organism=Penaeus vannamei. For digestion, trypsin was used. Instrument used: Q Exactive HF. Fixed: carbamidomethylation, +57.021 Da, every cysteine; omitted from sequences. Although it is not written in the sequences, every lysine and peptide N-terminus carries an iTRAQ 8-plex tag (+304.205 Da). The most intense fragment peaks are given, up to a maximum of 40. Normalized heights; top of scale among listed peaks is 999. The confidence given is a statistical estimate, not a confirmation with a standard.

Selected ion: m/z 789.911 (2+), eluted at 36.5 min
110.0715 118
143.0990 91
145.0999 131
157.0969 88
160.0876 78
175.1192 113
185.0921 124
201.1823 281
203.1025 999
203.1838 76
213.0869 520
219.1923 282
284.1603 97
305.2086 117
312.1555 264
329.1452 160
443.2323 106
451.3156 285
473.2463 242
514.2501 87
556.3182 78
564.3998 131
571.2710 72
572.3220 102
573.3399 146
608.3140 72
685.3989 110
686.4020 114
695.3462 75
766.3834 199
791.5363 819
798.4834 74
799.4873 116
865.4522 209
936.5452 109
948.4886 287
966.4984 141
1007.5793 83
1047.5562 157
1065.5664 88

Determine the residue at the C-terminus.
Serine, S.

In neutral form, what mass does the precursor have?
1577.807 Da, i.e. (m/z − 1.00728) × 2.

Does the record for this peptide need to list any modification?
No.

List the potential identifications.
SSESAVTVPDVPS, probability 0.99

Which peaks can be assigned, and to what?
[(203.10, "y2"), (514.25, "y5"), (608.31, "b3"), (695.35, "b4"), (766.38, "b5"), (865.45, "b6"), (966.50, "b7"), (1065.57, "b8"), (185.09, "y2-18"), (284.16, "y3-18"), (948.49, "b7-18"), (1047.56, "b8-18"), (312.16, "internal-VPD"), (305.21, "cleaved tag")]